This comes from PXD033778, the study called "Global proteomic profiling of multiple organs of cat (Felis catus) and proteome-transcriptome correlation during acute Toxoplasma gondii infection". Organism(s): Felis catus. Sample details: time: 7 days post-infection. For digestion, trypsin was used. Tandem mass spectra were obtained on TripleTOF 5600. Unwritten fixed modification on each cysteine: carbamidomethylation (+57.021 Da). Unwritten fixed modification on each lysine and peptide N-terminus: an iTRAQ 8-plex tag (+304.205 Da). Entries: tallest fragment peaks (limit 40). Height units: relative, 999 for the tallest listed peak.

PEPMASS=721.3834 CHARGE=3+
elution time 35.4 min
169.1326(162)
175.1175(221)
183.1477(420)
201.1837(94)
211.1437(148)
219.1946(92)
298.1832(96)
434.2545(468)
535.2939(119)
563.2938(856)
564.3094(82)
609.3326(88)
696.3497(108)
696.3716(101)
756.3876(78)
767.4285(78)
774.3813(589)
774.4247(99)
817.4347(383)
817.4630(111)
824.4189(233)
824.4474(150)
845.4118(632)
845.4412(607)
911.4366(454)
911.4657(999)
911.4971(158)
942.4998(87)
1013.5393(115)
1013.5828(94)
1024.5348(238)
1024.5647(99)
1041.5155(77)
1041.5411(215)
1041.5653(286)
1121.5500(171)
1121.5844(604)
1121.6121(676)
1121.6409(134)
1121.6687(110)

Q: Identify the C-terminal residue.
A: R = arginine.

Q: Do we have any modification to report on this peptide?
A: None to report.

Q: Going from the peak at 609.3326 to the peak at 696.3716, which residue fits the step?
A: Observed 87.0390, residue mass 87.0320, matched to serine (S).

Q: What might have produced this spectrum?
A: EEPGGAPVPISGASFSSLR
Confidence: confident

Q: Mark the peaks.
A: y1 = 175.1175, internal-PI-CO = 183.1477, internal-PI = 211.1437, b1 = 434.2545, a2 = 535.2939, b2 = 563.2938, y5 = 609.3326, y6 = 696.3716, b5-H2O = 756.3876, b5 = 774.3813, a6 = 817.4347, y8 = 824.4189, b6 = 845.4412, y9 = 911.4657, y10 = 1024.5348, b8 = 1041.5411, y11 = 1121.5844

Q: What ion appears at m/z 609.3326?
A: m/z 609.3326 is identified as y5, representing the last 5 residues (FSSLR), charge 1+.

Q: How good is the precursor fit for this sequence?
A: The calculated m/z comes out at 721.3847, for an error of -1.8 ppm.

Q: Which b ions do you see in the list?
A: b1, b2, b5, b6 and b8.